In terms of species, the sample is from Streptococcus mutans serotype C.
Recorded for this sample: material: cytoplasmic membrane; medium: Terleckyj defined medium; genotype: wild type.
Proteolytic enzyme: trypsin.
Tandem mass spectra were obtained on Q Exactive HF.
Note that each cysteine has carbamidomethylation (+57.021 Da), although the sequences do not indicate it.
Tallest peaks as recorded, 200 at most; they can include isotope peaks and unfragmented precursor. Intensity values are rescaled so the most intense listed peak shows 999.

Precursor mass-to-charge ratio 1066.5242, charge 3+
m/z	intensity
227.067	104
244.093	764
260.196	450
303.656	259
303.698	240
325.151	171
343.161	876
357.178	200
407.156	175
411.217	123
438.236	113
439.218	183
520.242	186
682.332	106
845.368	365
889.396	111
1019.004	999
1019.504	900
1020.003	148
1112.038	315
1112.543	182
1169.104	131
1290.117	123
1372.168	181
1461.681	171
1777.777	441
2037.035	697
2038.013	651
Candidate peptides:
* QDVIYNELWPFGTSALGNRPQESYGDLK	strong
Modifications: none
Elemental formula: C144H213N37O46
Calculated mass: 3196.5465 Da
Share of listed intensity explained: 75%
Bond coverage: 7 of 27
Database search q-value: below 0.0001
Source protein: Dextranase (dexA, Q54443)
Protein's organism: Streptococcus mutans
Neutral mass: 3196.551 Da
Order not shown by the fragments: Q1-D2, I4-Y5, N6-L8, P10-E22, S23-D26, L27-K28
Peak labels:
260.20 y2 +LK
682.33 y6
2037.04 y19
1019.00 y19++
1112.04 y20++ +W
1290.12 y23++ +NEL
244.09 b2 +QD
343.16 b3 +V
227.07 b2-NH3
325.15 b3-H2O
438.24 b4-H2O
439.22 b4-NH3
845.37 b7-NH3
357.18 internal NEL
407.16 internal YNE
520.24 internal IYNE
1019.50 y19++ M+1
1020.00 y19++ M+2
1112.54 y20++ M+1